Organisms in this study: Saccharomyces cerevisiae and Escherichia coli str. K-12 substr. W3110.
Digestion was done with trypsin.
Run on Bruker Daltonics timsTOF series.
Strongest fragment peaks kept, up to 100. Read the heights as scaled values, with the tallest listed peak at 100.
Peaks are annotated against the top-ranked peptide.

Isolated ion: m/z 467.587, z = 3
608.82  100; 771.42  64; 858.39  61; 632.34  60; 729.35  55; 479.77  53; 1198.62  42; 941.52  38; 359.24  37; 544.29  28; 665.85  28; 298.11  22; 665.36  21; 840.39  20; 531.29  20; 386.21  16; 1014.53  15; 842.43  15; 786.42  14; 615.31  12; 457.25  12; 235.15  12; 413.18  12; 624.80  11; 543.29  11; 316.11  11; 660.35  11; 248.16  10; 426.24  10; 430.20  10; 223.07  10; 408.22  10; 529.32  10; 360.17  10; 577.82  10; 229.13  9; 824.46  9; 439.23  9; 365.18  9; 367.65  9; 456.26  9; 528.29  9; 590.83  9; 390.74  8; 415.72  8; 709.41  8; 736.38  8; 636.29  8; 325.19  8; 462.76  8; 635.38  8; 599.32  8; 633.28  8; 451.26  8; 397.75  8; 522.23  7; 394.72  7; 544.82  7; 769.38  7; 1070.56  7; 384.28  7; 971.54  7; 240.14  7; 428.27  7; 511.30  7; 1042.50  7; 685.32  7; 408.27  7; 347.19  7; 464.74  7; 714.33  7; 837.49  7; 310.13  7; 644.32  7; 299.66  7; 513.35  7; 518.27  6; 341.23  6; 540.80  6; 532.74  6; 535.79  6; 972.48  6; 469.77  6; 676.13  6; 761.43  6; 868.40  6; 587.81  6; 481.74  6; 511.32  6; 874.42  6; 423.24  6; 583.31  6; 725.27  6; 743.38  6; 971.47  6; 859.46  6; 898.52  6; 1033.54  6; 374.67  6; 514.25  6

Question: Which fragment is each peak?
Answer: 359.24 (y3), 531.29 (y5), 632.34 (y6), 394.72 (y7^2+), 451.26 (y8^2+), 479.77 (y9^2+), 544.29 (y10^2+), 608.82 (y11^2+), 665.36 (y12^2+), 1042.50 (b10), 229.13 (y2-NH3), 456.26 (y4-H2O), 457.25 (y4-NH3), 514.25 (y5-NH3), 615.31 (y6-NH3), 771.42 (y7-NH3), 386.21 (y7-NH3^2+), 941.52 (y9-NH3), 1070.56 (y10-NH3), 535.79 (y10-NH3^2+), 1198.62 (y11-H2O), 316.11 (internal-EEG)

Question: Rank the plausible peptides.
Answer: {"ALEEGIRTGDLAR": "99%"}

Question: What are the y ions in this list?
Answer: y3, y5, y6, y7, y8, y9, y10, y11 and y12.